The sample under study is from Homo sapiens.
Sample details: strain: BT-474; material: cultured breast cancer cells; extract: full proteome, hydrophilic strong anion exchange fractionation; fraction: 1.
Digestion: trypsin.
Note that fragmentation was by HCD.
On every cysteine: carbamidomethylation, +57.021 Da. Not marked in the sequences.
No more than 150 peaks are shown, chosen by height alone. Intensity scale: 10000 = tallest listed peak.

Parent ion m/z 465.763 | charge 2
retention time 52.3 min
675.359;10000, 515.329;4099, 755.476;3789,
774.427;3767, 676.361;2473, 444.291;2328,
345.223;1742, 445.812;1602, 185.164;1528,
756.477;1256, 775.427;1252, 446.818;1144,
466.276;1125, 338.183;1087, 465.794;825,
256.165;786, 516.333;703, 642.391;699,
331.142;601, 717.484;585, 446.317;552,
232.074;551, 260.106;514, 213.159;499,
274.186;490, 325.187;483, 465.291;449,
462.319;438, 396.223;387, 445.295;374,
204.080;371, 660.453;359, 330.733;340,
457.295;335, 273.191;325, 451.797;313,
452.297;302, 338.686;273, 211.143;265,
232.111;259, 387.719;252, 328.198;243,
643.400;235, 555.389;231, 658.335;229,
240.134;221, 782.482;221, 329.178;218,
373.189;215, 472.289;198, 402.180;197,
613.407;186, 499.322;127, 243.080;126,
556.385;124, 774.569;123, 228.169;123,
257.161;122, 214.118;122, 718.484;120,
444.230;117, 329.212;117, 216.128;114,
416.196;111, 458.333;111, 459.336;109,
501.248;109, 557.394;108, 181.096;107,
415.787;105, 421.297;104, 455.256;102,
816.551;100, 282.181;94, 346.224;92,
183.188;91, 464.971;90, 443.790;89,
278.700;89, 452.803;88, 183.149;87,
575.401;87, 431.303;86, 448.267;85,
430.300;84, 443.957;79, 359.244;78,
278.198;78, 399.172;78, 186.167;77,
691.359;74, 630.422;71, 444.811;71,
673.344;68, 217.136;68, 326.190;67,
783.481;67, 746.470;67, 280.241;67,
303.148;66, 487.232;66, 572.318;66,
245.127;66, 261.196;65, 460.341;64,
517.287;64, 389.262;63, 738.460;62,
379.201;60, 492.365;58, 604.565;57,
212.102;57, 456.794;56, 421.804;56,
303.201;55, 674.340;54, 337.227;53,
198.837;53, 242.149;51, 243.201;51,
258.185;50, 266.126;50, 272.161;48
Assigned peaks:
274.19	y2
345.22	y3
444.29	y4
515.33	y5
675.36	y6
338.18	y6^2
774.43	y7
387.72	y7^2
256.17	b2
416.20	b3
487.23	b4
257.16	y2-NH3
328.20	y3-NH3
658.34	y6-NH3
379.20	y7-NH3^2
228.17	a2
204.08	internal-CA-CO
232.07	internal-CA
232.11	internal-VC-CO
242.15	internal-AVA
260.11	internal-VC
331.14	internal-VCA
402.18	internal-CAVA
338.69	y6^2 M+1
346.22	y3 M+1
445.30	y4 M+1
516.33	y5 M+1
676.36	y6 M+1
775.43	y7 M+1
Candidates, best first:
1. [Carbamyl]-LVCAVAVR - firm
Chemical formula: C39H71N13O11S
Theoretical neutral mass: 929.5117 Da
Neutral mass: 929.511 Da